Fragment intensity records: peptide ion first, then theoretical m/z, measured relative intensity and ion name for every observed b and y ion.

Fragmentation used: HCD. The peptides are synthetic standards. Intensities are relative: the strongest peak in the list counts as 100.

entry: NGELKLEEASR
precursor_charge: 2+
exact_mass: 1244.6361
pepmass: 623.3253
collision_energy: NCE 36
mz: [172.072, 175.119, 301.114, 333.188, 414.198, 416.730, 462.231, 473.272, 566.304, 591.273, 704.357, 832.452, 945.536, 1074.579]
intensity: [36.0, 50.0, 58.0, 12.0, 4.0, 12.0, 19.0, 4.0, 9.0, 45.0, 100.0, 62.0, 42.0, 4.0]
assignment: ["b2", "y1", "b3", "y3", "b4", "y7^2", "y4", "y8^2", "y10^2", "y5", "y6", "y7", "y8", "y9"]

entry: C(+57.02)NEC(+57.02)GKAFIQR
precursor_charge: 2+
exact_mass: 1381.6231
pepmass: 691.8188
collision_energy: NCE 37
mz: [175.119, 275.081, 303.178, 381.735, 404.123, 416.262, 490.261, 554.782, 563.330, 634.367, 762.462, 819.484, 820.308, 979.514, 1108.557, 1222.600]
intensity: [55.0, 62.0, 26.0, 4.0, 50.0, 29.0, 16.0, 5.0, 53.0, 100.0, 21.0, 84.0, 6.0, 76.0, 47.0, 7.0]
assignment: ["y1", "b2", "y2", "y6^2", "b3", "y3", "y8^2", "y9^2", "y4", "y5", "y6", "y7", "b7", "y8", "y9", "y10"]

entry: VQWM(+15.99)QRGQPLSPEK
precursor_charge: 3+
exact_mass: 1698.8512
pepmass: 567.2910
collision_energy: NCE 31
mz: [147.113, 228.134, 276.155, 335.692, 373.208, 414.214, 460.240, 506.283, 515.748, 570.312, 573.324, 643.830, 664.332, 670.377, 736.869, 800.899, 855.457, 1030.489]
intensity: [10.0, 28.0, 2.0, 5.0, 21.0, 2.0, 12.0, 3.0, 2.0, 8.0, 2.0, 15.0, 1.0, 18.0, 100.0, 13.0, 1.0, 2.0]
assignment: ["y1", "b2", "y2", "y6^2", "y3", "b3", "y4", "y9^2", "b8^2", "y10^2", "y5", "y11^2", "b11^2", "y6", "y12^2", "y13^2", "y8", "b8"]

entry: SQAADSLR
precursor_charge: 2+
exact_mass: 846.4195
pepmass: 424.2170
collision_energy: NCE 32
mz: [175.119, 216.098, 287.135, 288.203, 375.235, 490.262, 561.299, 632.336]
intensity: [16.0, 36.0, 8.0, 3.0, 38.0, 16.0, 29.0, 100.0]
assignment: ["y1", "b2", "b3", "y2", "y3", "y4", "y5", "y6"]

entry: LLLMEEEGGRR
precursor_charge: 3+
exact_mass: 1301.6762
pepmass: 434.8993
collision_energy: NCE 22
mz: [227.175, 340.259, 416.699, 482.219, 538.761, 595.303]
intensity: [12.0, 1.0, 4.0, 17.0, 100.0, 18.0]
assignment: ["b2", "b3", "y7^2", "y8^2", "y9^2", "y10^2"]

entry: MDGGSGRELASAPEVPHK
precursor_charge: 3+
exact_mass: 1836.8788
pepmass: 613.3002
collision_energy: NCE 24
mz: [147.113, 247.075, 304.096, 353.698, 381.224, 389.216, 395.661, 432.732, 452.203, 468.251, 480.293, 487.722, 531.238, 566.756, 609.336, 679.804, 695.875, 706.388, 729.338, 739.392, 767.902, 777.425, 790.315, 796.413, 846.394, 853.926, 864.457, 903.399, 935.495, 974.436, 1061.468, 1132.505]
intensity: [2.0, 28.0, 3.0, 57.0, 16.0, 6.0, 1.0, 7.0, 7.0, 3.0, 6.0, 16.0, 16.0, 23.0, 3.0, 2.0, 6.0, 100.0, 1.0, 6.0, 6.0, 8.0, 2.0, 69.0, 3.0, 63.0, 19.0, 5.0, 8.0, 9.0, 4.0, 19.0]
assignment: ["y1", "b2", "b3", "y6^2", "y3", "y7^2", "b8^2", "y8^2", "b9^2", "y9^2", "y4", "b10^2", "b11^2", "b12^2", "y5", "b14^2", "y13^2", "y6", "b15^2", "y14^2", "y15^2", "y7", "b8", "y16^2", "b17^2", "y17^2", "y8", "b9", "y9", "b10", "b11", "b12"]

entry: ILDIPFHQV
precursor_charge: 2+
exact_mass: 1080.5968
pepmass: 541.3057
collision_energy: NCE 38
mz: [227.175, 246.145, 314.166, 342.202, 383.204, 530.272, 627.325, 740.409, 855.436, 968.520]
intensity: [45.0, 15.0, 3.0, 78.0, 100.0, 11.0, 80.0, 15.0, 8.0, 5.0]
assignment: ["b2", "y2", "y5^2", "b3", "y3", "y4", "y5", "y6", "y7", "y8"]